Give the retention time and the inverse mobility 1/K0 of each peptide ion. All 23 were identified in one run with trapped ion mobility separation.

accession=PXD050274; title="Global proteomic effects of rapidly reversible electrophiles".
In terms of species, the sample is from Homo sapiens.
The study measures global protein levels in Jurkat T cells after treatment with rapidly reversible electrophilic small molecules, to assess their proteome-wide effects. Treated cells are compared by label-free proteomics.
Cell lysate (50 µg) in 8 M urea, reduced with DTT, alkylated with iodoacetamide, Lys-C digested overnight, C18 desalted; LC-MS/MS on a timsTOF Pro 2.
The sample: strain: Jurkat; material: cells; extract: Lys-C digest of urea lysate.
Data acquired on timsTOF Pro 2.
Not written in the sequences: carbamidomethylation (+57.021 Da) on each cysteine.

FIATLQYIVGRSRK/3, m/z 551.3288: 32.4 min, 1/K0 0.823
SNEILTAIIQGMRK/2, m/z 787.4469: 42.2 min, 1/K0 1.095
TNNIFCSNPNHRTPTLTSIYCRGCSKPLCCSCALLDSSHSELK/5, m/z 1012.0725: 31.5 min, 1/K0 1.152
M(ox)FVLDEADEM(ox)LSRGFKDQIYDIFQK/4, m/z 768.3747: 44.9 min, 1/K0 0.948
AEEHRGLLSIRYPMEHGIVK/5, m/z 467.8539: 28.0 min, 1/K0 0.782
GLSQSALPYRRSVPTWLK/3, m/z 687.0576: 31.1 min, 1/K0 0.914
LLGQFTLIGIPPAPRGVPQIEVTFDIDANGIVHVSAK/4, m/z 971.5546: 52.0 min, 1/K0 1.199
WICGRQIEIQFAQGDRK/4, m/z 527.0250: 30.7 min, 1/K0 0.812
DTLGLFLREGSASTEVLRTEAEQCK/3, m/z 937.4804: 40.1 min, 1/K0 1.143
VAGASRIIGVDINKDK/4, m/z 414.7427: 24.3 min, 1/K0 0.761
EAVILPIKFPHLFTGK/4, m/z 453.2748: 41.7 min, 1/K0 0.829
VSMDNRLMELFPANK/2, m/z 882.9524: 38.2 min, 1/K0 1.127
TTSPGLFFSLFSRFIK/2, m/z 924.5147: 53.6 min, 1/K0 1.216
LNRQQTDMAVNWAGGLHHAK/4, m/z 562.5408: 25.5 min, 1/K0 0.884
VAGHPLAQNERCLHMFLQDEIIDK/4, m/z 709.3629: 33.9 min, 1/K0 0.924
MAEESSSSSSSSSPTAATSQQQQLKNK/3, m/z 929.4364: 17.4 min, 1/K0 1.007
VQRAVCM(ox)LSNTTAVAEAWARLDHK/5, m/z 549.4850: 34.1 min, 1/K0 0.835
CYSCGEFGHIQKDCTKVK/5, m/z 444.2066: 20.1 min, 1/K0 0.790
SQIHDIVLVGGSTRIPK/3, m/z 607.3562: 28.4 min, 1/K0 0.935
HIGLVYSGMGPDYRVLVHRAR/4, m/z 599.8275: 28.0 min, 1/K0 0.915
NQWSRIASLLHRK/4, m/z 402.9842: 30.1 min, 1/K0 0.739
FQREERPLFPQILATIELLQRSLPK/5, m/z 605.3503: 53.0 min, 1/K0 0.914
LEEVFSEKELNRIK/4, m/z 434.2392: 28.4 min, 1/K0 0.738